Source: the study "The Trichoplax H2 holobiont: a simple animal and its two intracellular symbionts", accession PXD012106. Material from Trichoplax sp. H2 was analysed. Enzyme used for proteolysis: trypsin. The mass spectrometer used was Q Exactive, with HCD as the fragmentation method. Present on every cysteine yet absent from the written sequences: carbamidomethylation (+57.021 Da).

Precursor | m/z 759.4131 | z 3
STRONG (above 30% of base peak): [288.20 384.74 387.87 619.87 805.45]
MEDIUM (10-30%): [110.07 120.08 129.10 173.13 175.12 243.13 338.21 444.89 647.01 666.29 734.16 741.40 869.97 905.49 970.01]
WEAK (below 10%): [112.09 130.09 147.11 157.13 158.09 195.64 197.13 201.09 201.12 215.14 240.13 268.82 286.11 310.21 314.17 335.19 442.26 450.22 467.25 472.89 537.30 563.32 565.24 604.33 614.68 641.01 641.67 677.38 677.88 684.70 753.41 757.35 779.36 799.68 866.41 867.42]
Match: (-17.03)-QLLEAEKQDLLEDLRNLPR
Conf.: confident, 99%
Other possibilities: none
Mods: cyclisation to pyroglutamate on the N-terminus; Formula: C99H166N28O33; Calculated monoisotopic mass: 2275.2172 Da; Bonds covered: 12 of 18; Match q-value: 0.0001; Order not shown by the fragments: Q1-L2, L11-E12, L14-P18
Marked peaks: 112.09 = imm. R-NH3, 158.09 = y1-NH3, 175.12 = y1, 197.13 = a2, 201.09 = int. EA, 215.14 = int. LE-CO, 243.13 = int. LE, 310.21 = a3, 314.17 = int. LEA, 338.21 = b3, 384.74 = y6++, 442.26 = y7++, 450.22 = b4-NH3, 467.25 = b4, 563.32 = y9++, 619.87 = y10++, 647.01 = y16+++, 677.38 = y11++, 677.88 = y11++ 13C, 684.70 = y17+++, 741.40 = y12++, 753.41 = p-H2O+++, 805.45 = y13++, 869.97 = y14++, 905.49 = y15++, 970.01 = y16++